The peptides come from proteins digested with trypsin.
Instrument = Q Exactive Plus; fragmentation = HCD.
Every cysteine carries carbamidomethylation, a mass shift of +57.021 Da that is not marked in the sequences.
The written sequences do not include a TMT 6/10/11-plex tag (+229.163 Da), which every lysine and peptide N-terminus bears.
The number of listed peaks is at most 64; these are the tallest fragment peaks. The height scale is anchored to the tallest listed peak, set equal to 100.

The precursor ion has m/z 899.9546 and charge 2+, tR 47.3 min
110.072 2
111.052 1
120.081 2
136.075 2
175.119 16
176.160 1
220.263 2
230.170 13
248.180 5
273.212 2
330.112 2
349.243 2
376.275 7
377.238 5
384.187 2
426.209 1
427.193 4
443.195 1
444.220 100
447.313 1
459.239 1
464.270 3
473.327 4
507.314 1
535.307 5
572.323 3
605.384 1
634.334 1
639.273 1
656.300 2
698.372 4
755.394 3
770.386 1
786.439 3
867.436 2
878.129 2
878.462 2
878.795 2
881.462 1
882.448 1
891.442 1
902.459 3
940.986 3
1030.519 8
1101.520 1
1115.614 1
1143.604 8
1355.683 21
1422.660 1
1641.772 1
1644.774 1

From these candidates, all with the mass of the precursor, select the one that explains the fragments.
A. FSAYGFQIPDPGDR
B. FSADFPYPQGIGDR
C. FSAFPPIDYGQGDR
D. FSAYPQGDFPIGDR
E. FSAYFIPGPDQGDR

Chosen: A (FSAYGFQIPDPGDR).

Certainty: confident
Ion assignments:
Imm-F	120.08
Imm-Y	136.08
y1	175.12
intact tag	230.17
a1	349.24
b1	377.24
y4-18	426.21
y4-17	427.19
y4	444.22
b2	464.27
a3	507.31
b3	535.31
y6-17	639.27
y6	656.30
b4	698.37
b5	755.39
precursor-17^2+	891.44
b6	902.46
b7	1030.52
a8	1115.61
b8	1143.60
b10	1355.68
y13	1422.66